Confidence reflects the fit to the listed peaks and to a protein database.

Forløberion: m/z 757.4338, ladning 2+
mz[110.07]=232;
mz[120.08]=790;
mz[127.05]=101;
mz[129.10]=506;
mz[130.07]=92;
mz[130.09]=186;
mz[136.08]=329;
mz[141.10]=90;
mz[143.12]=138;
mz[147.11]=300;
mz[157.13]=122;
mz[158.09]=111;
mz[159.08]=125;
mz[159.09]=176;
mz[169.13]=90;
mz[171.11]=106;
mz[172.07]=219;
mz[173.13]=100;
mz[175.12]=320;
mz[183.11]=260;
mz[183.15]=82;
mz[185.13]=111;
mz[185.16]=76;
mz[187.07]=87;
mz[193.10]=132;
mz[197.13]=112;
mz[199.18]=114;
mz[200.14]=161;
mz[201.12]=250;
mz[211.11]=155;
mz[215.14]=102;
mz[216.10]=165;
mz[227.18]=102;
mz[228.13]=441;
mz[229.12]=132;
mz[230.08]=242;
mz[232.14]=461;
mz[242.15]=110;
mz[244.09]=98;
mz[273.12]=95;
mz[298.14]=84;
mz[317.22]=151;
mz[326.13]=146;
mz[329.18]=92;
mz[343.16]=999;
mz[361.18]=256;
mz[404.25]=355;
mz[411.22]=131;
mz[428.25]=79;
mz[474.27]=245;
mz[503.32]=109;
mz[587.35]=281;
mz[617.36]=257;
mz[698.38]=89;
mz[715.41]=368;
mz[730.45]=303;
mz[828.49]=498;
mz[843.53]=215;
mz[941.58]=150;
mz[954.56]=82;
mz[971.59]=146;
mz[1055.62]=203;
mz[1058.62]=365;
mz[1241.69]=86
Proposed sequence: LNDLSQLLNVSGLK
Match probability: 0.99
PTMs: none | Molecular formula: C66H116N18O22 | Share of listed intensity explained: 37% | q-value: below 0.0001 | Protein match: Ethanolamine utilization protein EutQ (VSAL_I1489, B6EL74) | Taxon: Aliivibrio salmonicida | Precursor neutral mass: 1512.853 Da | Stretches of unproven order: L1-N2, G12-L13
Annotated peaks: [(129.10, "y1-H2O"), (130.09, "y1-NH3"), (147.11, "y1"), (200.14, "a2"), (211.11, "b2-NH3"), (228.13, "b2"), (317.22, "y3"), (326.13, "b3-NH3"), (329.18, "int(LSQ)"), (343.16, "b3"), (404.25, "y4"), (503.32, "y5"), (617.36, "y6"), (730.45, "y7"), (843.53, "y8"), (954.56, "y9-NH3"), (971.59, "y9"), (1058.62, "y10")]
Probable co-eluting peptide: GNTGENLLQLLEGR [z=2] - b2 172.07, y1 175.12, y2 232.14, b3 273.12, y3 361.18, y4 474.27, y5 587.35, y6 715.41, y7 828.49, y8 941.58, y9 1055.62, y11 1241.69

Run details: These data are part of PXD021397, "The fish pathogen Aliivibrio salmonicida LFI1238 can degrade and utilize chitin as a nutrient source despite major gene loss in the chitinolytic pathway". Organism: Aliivibrio salmonicida LFI1238. Conditions of this sample: strain: LFI1238; medium: minimal medium with 1% beta-chitin as sole carbon source; time: mid-exponential phase. The proteins had been digested by trypsin. Tandem mass spectra were obtained on Q Exactive by means of HCD fragmentation.